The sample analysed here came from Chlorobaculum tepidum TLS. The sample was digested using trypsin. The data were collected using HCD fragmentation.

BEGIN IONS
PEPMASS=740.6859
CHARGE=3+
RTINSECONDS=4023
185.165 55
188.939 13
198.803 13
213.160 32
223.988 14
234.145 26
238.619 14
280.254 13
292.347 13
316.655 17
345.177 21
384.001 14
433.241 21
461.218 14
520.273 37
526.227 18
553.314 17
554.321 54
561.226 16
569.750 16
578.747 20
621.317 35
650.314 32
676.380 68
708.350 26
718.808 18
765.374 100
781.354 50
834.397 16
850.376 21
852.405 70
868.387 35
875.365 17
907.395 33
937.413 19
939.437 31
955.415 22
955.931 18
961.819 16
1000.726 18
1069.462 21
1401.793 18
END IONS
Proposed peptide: VLPPPPSSSMSSNSSGSTSAQSK (99%)
Modifications: none; Backbone bonds with an ion: 11 of 22; From protein: Outer membrane lipoprotein BamD-like domain-containing protein (CT0640, Q8KEP6); Observed mass: 2219.036 Da; Stretches of unproven order: V1-L2, P5-N13, A20-Q21, S22-K23
Ion assignments: a_2 185.165, b_2 213.160, y_2 234.145, y_3-NH3 345.177, y_4 433.241, y_10-H2O^2 461.218, y_5 520.273, y_6 621.317, y_7 708.350, y_8 765.374, y_9-H2O 834.397, y_9 852.405, y_19^2 907.395, y_10 939.437, y_20^2 955.931